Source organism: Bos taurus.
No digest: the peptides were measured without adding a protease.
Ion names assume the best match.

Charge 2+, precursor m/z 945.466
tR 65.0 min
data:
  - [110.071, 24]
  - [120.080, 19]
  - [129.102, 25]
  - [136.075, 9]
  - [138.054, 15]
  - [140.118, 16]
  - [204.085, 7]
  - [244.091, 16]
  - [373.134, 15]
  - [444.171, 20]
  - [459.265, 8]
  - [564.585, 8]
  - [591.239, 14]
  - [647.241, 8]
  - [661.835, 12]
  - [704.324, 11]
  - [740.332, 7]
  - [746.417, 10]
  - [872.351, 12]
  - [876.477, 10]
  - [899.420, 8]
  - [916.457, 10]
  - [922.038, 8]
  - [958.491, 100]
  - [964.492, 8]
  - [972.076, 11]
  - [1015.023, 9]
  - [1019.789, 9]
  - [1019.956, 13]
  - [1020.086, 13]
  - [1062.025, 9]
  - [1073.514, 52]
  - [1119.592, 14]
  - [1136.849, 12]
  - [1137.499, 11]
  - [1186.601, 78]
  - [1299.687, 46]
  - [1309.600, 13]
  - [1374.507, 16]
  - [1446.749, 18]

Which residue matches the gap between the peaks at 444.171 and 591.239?
Taking the difference yields 147.068, in agreement with phenylalanine (F), residue mass 147.068.

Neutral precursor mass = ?
The value is 1888.917 Da, the product of (m/z − 1.00728) and 2.

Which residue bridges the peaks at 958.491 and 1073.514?
For a gap of 115.023, the match is aspartate (D), with residue mass 115.027.

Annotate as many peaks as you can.
y4 (459.265), y7 +STV (746.417), y9 +PD (958.491), y10 +D (1073.514), y11 +L (1186.601), y12 +I (1299.687), y13 +F (1446.749), b2 +NE (244.091), b3 +E (373.134), b4 +A (444.171), b5 +F (591.239), b6 +I (704.324), imm F (120.080)

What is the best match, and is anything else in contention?
NEEAFILDPDSTVGNRI
Assignment confidence: firm, 99%

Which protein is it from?
Vascular endothelial growth factor receptor 1 (FLT1, A0AAA9SN20), residues 617 to 633.